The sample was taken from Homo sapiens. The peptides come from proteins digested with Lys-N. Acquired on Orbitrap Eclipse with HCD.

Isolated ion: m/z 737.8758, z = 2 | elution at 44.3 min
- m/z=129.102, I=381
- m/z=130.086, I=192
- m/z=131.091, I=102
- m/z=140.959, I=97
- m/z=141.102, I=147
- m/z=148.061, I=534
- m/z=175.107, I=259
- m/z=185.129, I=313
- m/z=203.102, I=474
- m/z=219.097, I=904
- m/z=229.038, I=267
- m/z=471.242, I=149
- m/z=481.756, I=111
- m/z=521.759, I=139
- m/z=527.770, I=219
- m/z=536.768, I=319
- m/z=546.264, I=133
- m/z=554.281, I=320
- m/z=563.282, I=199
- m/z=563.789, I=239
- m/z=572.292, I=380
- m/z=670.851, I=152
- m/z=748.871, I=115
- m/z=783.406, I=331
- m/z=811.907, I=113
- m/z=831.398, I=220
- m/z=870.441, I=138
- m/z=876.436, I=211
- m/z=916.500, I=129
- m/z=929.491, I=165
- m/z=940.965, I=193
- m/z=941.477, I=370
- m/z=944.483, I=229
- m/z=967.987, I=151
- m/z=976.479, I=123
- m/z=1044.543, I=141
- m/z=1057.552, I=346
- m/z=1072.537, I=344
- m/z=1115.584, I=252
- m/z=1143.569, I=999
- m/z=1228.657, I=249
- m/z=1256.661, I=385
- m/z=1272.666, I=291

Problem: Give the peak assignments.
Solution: 1143.57: b(10) | 219.10: y(2) | 148.06: y(1) | 203.10: b(2) | 1256.66: b(11) | 572.29: b(10)^2 | 1057.55: y(9) | 1072.54: b(9) | 536.77: b(9)^2 | 185.13: internal-AI | 1272.67: y(11) | 175.11: a(2) | 1115.58: a(10) | 1228.66: a(11) | 944.48: b(8) | 831.40: b(7) | 527.77: b(9)-H2O^2 | 563.28: b(10)-H2O^2 | 929.49: y(8) | 1044.54: a(9)

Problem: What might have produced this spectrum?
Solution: TTSQQERLQAIAE [confident]